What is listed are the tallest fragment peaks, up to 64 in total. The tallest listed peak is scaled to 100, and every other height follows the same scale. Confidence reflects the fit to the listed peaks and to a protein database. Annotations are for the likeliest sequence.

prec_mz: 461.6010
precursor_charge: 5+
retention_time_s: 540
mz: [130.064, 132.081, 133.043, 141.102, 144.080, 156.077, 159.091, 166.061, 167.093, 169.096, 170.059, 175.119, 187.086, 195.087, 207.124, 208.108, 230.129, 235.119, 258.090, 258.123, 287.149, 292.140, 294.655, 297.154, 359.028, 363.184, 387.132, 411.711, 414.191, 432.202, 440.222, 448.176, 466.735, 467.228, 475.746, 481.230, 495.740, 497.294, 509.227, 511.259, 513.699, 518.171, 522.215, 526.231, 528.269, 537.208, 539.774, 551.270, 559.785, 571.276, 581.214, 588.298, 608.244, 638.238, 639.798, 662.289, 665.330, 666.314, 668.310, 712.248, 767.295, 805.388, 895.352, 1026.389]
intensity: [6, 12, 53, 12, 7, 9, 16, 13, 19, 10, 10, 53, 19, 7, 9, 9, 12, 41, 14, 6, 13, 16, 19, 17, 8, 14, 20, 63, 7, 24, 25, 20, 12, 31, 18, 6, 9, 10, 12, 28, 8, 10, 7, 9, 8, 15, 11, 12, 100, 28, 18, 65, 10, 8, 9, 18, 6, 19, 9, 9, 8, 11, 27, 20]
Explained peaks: y1 +R = 175.119; y4 +PC(cam)R = 588.298; y4++ = 294.655; y5++ +H = 363.184; y6++ +P = 411.711; y8++ +AQ = 511.259; y9++ +P = 559.785; y10++ +C(cam) = 639.798; b4 = 509.227; b7 +PC(cam)E = 895.352; b7++ = 448.176; b8 +M = 1026.389; b8++ = 513.699; y4-NH3 = 571.276; y6-NH3 = 805.388; y7-NH3++ = 467.228; y9-NH3++ = 551.270; a2 = 287.149; a4 = 481.230; int. PA-CO = 141.102; int. GH-CO = 167.093; int. PA = 169.096; int. GH = 195.087; int. HP-CO = 207.124; int. HP = 235.119; int. PC(cam) = 258.090; int. GHP = 292.140; int. PAQ = 297.154; int. PC(cam)E = 387.132; int. PC(cam)R = 414.191; int. PC(cam)EM = 518.171; immonium C(cam) = 133.043; immonium W = 159.091
Possible sequences:
* (cam)-AWGHPC(cam)EMC(cam)PAQPHPC(cam)RR	uncertain, 45%
* AWGH(cam)PC(cam)EMC(cam)PAQPHPC(cam)RR	outside chance, 25%
Same sequence; the site is what is uncertain.
Measured neutral mass: 2302.969 Da

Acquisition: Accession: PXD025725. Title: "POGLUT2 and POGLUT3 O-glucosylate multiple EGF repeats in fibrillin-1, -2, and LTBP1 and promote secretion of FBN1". Organism: Homo sapiens. Sample conditions: strain: HEK293T; material: recombinant protein purified from conditioned medium; genotype: wild type; protein: FBN1 N-terminal fragment. Digest: trypsin. The instrument was Q Exactive, and the fragmentation method was HCD.